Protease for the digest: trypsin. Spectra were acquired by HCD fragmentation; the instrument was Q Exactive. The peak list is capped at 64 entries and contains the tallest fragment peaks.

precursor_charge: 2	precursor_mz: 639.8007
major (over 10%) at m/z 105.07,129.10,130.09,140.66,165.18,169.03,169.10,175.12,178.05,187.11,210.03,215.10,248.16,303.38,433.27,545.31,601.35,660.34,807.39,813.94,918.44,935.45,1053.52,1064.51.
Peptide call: VDEQFDQLER (confidence 99%)
Explained intensity: 41%; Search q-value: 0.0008; Neutral mass: 1277.587 Da; Stretches of unproven order: V1-D2, Q7-E9
Fragment annotation:
- y1, 175.12
- a2, 187.11
- b2, 215.10
- y4, 545.31
- y5, 660.34
- y6, 807.39
- y7-NH3, 918.44
- y7, 935.45
- y8, 1064.51